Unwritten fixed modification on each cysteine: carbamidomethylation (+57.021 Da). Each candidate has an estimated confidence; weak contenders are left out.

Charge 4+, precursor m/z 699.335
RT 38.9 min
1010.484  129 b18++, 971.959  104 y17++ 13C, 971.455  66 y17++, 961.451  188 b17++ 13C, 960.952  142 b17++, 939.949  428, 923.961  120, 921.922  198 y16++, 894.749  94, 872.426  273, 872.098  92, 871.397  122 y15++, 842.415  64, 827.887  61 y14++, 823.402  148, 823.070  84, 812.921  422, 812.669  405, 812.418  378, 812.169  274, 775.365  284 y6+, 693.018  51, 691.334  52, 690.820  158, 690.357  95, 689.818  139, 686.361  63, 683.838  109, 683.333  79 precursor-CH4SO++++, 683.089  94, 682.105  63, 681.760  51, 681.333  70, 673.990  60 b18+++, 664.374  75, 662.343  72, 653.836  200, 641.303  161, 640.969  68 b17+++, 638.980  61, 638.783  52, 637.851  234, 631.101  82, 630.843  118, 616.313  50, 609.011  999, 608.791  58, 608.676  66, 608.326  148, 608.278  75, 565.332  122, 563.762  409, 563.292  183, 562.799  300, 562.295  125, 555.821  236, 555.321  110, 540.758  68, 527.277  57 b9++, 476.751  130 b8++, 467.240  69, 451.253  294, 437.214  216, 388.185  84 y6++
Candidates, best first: {"LDKVHMEVTSAM[Oxidation]PHEAQVPECEKL": "90%"}
Modified residues: oxidation on M12
Theoretical neutral mass: 2793.3136 Da
Intensity explained: 18%
Bonds covered: 6 of 23
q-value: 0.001
Protein match: Apple domain-containing protein (CHLRE_09g397623v5, A0A2K3DEP4)
Protein's organism: Chlamydomonas reinhardtii
Order taken from the database: L1-E7, A11-Q17, P19-L24

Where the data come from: The sample derives from Chlamydomonas reinhardtii. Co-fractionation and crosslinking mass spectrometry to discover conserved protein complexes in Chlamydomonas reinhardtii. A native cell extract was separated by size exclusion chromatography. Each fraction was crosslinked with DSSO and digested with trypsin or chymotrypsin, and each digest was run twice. Digestion of the proteins employed chymotrypsin. Instrument: Orbitrap Fusion Lumos (fragmentation by CID).